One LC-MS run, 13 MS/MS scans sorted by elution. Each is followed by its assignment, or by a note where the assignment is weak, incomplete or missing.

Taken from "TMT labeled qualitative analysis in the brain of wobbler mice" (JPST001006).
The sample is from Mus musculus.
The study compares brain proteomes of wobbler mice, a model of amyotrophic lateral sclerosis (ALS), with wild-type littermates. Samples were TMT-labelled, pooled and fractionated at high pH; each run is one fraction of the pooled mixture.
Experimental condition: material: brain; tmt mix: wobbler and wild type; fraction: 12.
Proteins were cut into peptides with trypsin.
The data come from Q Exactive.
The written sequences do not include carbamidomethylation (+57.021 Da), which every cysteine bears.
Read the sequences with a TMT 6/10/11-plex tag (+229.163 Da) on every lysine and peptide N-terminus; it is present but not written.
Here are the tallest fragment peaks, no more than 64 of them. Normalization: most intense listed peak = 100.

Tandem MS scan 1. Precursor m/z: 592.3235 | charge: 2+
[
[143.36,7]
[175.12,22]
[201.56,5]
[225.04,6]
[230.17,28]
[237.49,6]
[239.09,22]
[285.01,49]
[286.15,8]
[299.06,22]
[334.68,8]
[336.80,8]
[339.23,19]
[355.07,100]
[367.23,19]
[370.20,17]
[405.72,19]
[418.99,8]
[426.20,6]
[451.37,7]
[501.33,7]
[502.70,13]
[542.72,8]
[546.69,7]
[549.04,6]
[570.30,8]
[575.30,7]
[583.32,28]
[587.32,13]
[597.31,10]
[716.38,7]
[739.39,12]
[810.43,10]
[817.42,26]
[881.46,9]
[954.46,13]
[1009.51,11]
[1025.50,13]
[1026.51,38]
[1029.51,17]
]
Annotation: y1 +R 175.12, y6 587.32, y8 +TE 817.42, b1 +H 367.23, b3 +TE 597.31, b4++ +A 334.68, b5 +A 739.39, b5++ 370.20, b6 +A 810.43, b6++ 405.72, b7 +A 881.46, b8 +Q 1009.51, y2-NH3 286.15, y6-NH3 570.30, a1 339.23, p-H2O++ 583.32, whole tag 230.17
Peptide: HTEAAAAQR
P(correct): 99%
Explained intensity: 41% | Protein match: Heterogeneous nuclear ribonucleoprotein D0 (Hnrnpd, Q60668) | Position in protein: 86-94

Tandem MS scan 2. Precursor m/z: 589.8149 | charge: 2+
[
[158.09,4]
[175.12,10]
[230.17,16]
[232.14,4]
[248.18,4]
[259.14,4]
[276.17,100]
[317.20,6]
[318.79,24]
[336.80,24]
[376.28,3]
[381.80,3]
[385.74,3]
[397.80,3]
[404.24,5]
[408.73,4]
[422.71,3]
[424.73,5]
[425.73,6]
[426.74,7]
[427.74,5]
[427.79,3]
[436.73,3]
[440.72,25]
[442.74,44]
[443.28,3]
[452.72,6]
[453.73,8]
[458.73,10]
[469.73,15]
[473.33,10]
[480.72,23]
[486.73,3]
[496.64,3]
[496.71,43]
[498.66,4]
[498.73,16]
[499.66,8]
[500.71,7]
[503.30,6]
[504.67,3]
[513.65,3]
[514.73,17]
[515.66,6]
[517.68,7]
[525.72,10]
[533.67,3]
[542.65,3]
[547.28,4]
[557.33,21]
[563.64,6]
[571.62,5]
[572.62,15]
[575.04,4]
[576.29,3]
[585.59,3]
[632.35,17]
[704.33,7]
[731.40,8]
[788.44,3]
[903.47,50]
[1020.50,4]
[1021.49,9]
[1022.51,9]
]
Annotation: y1 +R 175.12, y2 +T 276.17, y5 +VGD 547.28, b1 +S 317.20, b2 +S 404.24, b3 +V 503.30, b4 +E 632.35, b6 +VG 788.44, b7 +D 903.47, y1-NH3 158.09, y2-NH3 259.14, y8-H2O++ 422.71, whole tag 230.17
Peptide: SSVEVGDTR
P(correct): 99%
Explained intensity: 32% | Protein match: Gamma-aminobutyric acid receptor subunit gamma-2 (Gabrg2, P22723) | Position in protein: 224-232

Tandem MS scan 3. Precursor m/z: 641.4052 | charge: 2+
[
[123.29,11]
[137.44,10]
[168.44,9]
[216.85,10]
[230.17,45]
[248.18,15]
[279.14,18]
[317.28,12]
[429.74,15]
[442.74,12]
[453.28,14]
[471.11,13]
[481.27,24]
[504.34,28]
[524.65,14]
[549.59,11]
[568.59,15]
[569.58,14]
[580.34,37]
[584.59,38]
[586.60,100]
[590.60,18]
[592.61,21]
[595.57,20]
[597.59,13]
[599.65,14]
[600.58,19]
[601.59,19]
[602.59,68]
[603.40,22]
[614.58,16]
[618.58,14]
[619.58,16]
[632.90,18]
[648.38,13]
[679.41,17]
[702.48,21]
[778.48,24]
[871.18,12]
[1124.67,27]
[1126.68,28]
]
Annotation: y2 +QK 504.34, y3 +V 603.40, y4 +V 702.48, b3 +GGH 481.27, b4 +V 580.34, b5 +V 679.41, b6 +V 778.48, a3 453.28, p-NH3++ 632.90, whole tag 230.17
Peptide: GGHVVVQK
P(correct): 95%
Explained intensity: 28% | Protein match: Vesicular glutamate transporter 1 (Slc17a7, Q3TXX4) | Position in protein: 99-106

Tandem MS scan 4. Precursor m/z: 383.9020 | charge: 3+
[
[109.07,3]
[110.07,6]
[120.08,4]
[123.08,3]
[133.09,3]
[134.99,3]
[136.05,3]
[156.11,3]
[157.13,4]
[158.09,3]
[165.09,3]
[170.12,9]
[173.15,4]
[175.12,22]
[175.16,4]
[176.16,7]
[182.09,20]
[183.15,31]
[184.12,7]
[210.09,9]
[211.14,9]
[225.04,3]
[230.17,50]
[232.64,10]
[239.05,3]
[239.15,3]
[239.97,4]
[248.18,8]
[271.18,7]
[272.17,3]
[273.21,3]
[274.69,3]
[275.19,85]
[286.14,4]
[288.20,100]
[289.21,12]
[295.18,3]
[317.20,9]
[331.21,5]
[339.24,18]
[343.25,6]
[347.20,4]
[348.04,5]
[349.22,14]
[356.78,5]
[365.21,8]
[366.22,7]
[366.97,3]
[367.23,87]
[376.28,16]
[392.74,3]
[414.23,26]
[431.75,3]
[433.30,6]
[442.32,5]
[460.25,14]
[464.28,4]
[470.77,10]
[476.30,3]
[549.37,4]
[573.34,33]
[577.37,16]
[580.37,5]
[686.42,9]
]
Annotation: y1 +R 175.12, y2 +I 288.20, y4 +GD 460.25, y5 +I 573.34, y6 +L 686.42, b1 +H 367.23, b1++ 184.12, b2 +P 464.28, b2++ 232.64, b3 +L 577.37, b6++ +IGD 431.75, y1-NH3 158.09, y2-NH3 271.18, a1 339.24, a3 549.37, int PL-CO 183.15, int PL 211.14, int IGD 286.14, imm H 110.07, whole tag 230.17
Peptide: HPLIGDIR
P(correct): 50%
Next best: HPLLGDLR, 50%

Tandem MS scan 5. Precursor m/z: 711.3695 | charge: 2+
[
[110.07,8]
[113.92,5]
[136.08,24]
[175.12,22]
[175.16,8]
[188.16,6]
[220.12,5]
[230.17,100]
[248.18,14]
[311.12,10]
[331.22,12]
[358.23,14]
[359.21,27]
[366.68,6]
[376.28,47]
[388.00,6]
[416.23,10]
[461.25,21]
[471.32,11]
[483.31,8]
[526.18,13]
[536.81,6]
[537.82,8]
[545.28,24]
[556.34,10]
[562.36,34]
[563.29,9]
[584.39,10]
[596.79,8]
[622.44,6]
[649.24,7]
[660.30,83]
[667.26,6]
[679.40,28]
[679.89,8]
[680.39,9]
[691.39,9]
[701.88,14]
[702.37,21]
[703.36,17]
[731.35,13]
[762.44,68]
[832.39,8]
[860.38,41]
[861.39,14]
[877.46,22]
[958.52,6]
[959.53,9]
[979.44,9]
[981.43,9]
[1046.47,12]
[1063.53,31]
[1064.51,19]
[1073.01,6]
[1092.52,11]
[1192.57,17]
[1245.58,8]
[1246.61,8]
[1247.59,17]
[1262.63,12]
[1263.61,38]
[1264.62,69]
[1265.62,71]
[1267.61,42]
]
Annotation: y1 +K 376.28, y2 +W 562.36, y3 +E 691.39, y4 +A 762.44, y5 +D 877.46, y7 +GE 1063.53, b1 +E 359.21, b2 +G 416.23, b3 +E 545.28, b4 +D 660.30, b5 +A 731.35, b6 +E 860.38, b7 +W 1046.47, a1 331.22, a6 832.39, p-H2O++ 702.37, whole tag 230.17
Peptide: EGEDAEWK
P(correct): 99%
Explained intensity: 45% | Protein match: Electroneutral sodium bicarbonate exchanger 1 (Slc4a8, Q8JZR6) | Position in protein: 127-134

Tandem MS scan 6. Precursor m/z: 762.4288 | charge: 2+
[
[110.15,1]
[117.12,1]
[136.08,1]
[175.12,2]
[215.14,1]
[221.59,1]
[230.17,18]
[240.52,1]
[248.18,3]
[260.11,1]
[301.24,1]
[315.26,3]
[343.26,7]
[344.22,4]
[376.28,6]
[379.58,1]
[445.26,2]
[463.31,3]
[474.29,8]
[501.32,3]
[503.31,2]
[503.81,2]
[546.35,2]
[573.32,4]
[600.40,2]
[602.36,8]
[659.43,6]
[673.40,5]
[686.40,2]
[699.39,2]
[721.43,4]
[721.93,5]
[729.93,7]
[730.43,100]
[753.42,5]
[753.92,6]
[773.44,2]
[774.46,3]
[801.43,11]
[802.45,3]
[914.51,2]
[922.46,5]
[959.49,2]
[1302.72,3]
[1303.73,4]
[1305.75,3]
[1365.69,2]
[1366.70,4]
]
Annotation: y1 +K 376.28, y2 +S 463.31, b1 +N 344.22, b2 +T 445.26, b3 +Q 573.32, b4 +L 686.40, b5 +D 801.43, b6 +L 914.51, y3-CH4SO 546.35, y4-CH4SO 659.43, y5-CH4SO 774.46, a5 773.44, p-CH4SO++ 730.43, p-H2O++ 753.42, p-NH3++ 753.92, whole tag 230.17
Peptide: NTQLDLM[+15.9949]SK
P(correct): 99%
Explained intensity: 64% | Protein match: Acylglycerol kinase, mitochondrial (Agk, Q9ESW4) | Position in protein: 318-326

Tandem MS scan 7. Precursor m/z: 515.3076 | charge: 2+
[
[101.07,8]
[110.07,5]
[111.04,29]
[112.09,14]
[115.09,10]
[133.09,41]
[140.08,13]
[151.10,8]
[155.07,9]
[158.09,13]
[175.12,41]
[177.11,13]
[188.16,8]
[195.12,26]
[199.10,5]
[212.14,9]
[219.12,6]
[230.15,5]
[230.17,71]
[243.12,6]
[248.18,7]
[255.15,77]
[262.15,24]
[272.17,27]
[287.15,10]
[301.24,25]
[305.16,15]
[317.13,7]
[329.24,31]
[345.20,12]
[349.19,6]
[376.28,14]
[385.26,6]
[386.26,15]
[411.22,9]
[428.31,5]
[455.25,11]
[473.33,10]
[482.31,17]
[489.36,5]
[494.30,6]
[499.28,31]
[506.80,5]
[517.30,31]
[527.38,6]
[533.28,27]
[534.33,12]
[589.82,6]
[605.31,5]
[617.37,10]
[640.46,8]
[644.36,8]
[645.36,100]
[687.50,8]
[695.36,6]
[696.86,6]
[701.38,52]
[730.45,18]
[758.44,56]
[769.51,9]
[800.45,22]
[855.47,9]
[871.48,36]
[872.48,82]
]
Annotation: y1 +R 175.12, y2 +P 272.17, y3 +I 385.26, y5 +MQ 644.36, y6 +G 701.38, b1 +V 329.24, b2 +G 386.26, b3 +M 517.30, b4 +Q 645.36, b5 +I 758.44, y1-NH3 158.09, y2-NH3 255.15, a1 301.24, a4 617.37, a5 730.45, int GMQ 317.13, imm Q 101.07, imm R-NH3 112.09, whole tag 230.17
Peptide: VGMQIPR
P(correct): 99%
Explained intensity: 50% | Protein match: NADH-ubiquinone oxidoreductase 75 kDa subunit, mitochondrial (Ndufs1, Q91VD9) | Position in protein: 56-62

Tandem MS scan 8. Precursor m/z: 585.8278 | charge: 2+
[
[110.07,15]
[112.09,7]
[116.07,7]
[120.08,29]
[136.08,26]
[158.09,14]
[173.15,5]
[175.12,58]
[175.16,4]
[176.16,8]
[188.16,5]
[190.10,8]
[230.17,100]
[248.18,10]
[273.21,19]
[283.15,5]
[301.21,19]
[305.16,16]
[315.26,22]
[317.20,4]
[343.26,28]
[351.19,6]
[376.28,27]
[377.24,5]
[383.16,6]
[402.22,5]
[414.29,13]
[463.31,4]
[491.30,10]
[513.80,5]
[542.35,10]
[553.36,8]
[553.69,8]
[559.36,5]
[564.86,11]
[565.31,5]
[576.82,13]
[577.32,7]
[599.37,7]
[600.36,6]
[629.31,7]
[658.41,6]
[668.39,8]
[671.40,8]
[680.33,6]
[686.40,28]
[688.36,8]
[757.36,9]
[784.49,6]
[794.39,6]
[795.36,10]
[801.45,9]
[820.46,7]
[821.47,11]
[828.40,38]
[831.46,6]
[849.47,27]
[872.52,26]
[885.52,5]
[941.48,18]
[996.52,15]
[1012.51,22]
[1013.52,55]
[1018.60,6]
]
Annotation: y1 +R 175.12, y5 629.31, y6 +Q 757.36, y7 +A 828.40, b1 +I 343.26, b2 +A 414.29, b3 +Q 542.35, b4 +G 599.37, b5 +S 686.40, b6 +Y 849.47, b7 +F 996.52, y1-NH3 158.09, y2-NH3 305.16, b5-H2O 668.39, b6-H2O 831.46, a1 315.26, a5 658.41, a6 821.47, p-H2O++ 576.82, p-NH3++ 577.32, imm R-NH3 112.09, imm F 120.08, imm Y 136.08, whole tag 230.17
Peptide: IAQGSYFR
P(correct): 99%
Explained intensity: 55% | Protein match: Diacylglycerol kinase theta (Dgkq, Q6P5E8) | Position in protein: 863-870

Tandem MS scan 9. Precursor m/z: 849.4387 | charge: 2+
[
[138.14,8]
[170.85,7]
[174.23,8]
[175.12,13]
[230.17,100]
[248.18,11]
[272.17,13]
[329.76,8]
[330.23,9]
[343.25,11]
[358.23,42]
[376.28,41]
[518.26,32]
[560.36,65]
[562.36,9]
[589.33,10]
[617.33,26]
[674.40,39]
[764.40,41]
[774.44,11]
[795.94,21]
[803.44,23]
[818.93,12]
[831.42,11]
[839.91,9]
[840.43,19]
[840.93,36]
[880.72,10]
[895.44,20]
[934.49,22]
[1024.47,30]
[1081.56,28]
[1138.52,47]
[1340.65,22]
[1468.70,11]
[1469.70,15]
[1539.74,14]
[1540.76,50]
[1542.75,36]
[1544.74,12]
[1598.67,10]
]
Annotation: y1 +K 376.28, y3 +PS 560.36, y4 +N 674.40, y5 +E 803.44, y6 +M 934.49, y7 +F 1081.56, y9 +CV 1340.65, b1 +Q 358.23, b2 +C 518.26, b3 +V 617.33, b4 +F 764.40, b5 +M 895.44, b6 +E 1024.47, b7 +N 1138.52, a1 330.23, a3 589.33, p-H2O++ 840.43, p-NH3++ 840.93, whole tag 230.17
Peptide: QCVFMENPSK
P(correct): 99%
Explained intensity: 68% | Protein match: C2 domain-containing protein 5 (C2cd5, Q7TPS5) | Position in protein: 963-972

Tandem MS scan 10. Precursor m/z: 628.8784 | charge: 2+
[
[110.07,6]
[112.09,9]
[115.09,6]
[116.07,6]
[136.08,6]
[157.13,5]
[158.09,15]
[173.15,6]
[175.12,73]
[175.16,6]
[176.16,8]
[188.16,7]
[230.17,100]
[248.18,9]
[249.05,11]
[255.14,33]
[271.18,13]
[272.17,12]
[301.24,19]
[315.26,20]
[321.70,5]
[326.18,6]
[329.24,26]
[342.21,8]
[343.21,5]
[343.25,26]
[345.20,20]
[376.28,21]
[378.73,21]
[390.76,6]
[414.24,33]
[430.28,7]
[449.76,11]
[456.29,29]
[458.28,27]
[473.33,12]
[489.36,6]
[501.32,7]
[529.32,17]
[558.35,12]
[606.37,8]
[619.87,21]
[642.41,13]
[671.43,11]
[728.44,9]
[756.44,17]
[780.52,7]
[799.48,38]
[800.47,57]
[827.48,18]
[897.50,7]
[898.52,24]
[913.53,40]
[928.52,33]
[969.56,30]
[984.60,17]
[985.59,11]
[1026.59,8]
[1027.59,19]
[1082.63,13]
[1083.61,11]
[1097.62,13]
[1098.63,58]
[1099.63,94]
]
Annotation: y1 +R 175.12, y5 501.32, y7 +LN 728.44, y8 +A 799.48, y9 +E 928.52, b1 +V 329.24, b2 +E 458.28, b3 +A 529.32, b4 +L 642.41, b5 +N 756.44, b6 +A 827.48, b7 +A 898.52, b8 +A 969.56, b9 +L 1082.63, y1-NH3 158.09, y2-NH3 271.18, y3-NH3 342.21, a1 301.24, p-H2O++ 619.87, imm R-NH3 112.09, whole tag 230.17
Peptide: VEALNAAALR
P(correct): 99%
Explained intensity: 42% | Protein match: Spectrin beta chain (Sptbn4, Q8VIE5) | Position in protein: 592-601

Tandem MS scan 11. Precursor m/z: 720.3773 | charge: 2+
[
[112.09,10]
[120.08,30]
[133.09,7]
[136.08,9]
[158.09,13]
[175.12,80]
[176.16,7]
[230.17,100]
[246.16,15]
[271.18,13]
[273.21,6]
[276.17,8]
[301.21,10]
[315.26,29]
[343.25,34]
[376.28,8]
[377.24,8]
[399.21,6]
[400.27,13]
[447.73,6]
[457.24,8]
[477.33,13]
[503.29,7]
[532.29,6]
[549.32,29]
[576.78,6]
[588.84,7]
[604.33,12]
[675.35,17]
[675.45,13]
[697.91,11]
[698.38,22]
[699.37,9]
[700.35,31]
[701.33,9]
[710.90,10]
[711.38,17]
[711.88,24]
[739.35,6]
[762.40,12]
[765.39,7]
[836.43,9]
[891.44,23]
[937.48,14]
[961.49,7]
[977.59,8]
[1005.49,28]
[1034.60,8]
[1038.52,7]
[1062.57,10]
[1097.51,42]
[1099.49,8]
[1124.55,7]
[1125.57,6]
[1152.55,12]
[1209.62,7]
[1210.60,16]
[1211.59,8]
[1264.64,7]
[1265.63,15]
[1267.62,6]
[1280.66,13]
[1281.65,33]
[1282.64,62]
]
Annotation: y1 +R 175.12, y4 +NFL 549.32, y6 +SE 765.39, y7 +A 836.43, y8 +T 937.48, y9 +C 1097.51, b1 +I 343.25, b2 +C 503.29, b3 +T 604.33, b5 +AS 762.40, b6 +E 891.44, b7 +N 1005.49, b8 +F 1152.55, b9 +L 1265.63, y1-NH3 158.09, y2-NH3 271.18, y4-NH3 532.29, a1 315.26, p-H2O++ 711.38, imm R-NH3 112.09, imm F 120.08, whole tag 230.17, p-H2O++ iso1 711.88
Peptide: ICTASENFLR
P(correct): 99%
Explained intensity: 54% | Protein match: Neuronal membrane glycoprotein M6-a (Gpm6a, P35802) | Position in protein: 191-200

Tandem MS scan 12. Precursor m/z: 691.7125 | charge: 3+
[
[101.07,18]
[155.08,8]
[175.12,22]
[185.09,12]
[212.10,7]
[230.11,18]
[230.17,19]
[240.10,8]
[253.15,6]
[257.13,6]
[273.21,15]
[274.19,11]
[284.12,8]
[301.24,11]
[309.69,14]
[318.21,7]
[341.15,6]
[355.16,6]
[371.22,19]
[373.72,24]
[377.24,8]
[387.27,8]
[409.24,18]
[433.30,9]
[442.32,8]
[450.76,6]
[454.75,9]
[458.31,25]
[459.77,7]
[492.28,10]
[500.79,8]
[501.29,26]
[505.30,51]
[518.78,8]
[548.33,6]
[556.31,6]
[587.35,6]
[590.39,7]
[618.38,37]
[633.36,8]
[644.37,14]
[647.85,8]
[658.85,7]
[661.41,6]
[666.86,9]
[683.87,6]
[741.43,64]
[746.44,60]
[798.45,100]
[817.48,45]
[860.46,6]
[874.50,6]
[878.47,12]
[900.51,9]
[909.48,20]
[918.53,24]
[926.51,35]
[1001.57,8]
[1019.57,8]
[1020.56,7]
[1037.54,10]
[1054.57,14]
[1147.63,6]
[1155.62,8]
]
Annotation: y1 +R 175.12, y2 +V 274.19, y3 +I 387.27, y4 +A 458.31, y5 +E 587.35, y6 +G 644.37, y7 +P 741.43, y7++ 371.22, y8 +G 798.45, y9 +Q 926.51, y10 +Q 1054.57, y11 +T 1155.62, b1 +F 377.24, b2 +Q 505.30, b3 +L 618.38, b4 +Q 746.44, b5 +A 817.48, b6 +T 918.53, b7 +T 1019.57, b8 +Q 1147.63, y9-NH3 909.48, y9-H2O++ 454.75, y10-NH3 1037.54, y10-H2O++ 518.78, b6-H2O 900.51, b7-H2O 1001.57, a3 590.39, int GP 155.08, int GPG 212.10, int TQ 230.11, int QQ 257.13, int PGE 284.12, int GPGE 341.15, int PGEA 355.16, imm Q 101.07, whole tag 230.17
Peptide: FQLQATTQQGPGEAIVR
P(correct): 99%
Explained intensity: 73% | Protein match: Neural cell adhesion molecule L1 (L1cam, Q6PGJ3) | Position in protein: 990-1006

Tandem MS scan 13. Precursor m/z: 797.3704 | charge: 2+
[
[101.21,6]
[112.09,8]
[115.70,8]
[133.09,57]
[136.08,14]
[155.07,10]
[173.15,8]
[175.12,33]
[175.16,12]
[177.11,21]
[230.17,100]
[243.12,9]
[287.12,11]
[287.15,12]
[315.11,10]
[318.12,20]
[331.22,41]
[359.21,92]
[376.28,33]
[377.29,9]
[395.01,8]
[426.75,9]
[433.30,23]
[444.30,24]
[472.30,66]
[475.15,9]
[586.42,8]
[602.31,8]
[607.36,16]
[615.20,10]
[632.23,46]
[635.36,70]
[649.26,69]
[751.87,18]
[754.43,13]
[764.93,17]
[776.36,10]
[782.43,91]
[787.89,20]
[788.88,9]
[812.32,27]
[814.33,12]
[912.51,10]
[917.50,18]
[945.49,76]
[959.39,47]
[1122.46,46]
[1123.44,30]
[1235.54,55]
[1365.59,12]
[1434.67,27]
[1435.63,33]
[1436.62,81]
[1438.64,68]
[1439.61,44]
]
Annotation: y1 +R 175.12, y5 649.26, y6 +Y 812.32, y7 +F 959.39, y8 +Y 1122.46, y9 +L 1235.54, b1 +E 359.21, b2 +L 472.30, b3 +Y 635.36, b4 +F 782.43, b5 +Y 945.49, y2-NH3 318.12, y5-NH3 632.23, a1 331.22, a2 444.30, a3 607.36, a4 754.43, a5 917.50, int PGC 315.11, int PGCC 475.15, imm R-NH3 112.09, imm Y 136.08, whole tag 230.17
Peptide: ELYFYPGCCR
P(correct): 99%
Explained intensity: 60% | Protein match: Dystrophia myotonica WD repeat-containing protein (Dmwd, Q08274) | Position in protein: 130-139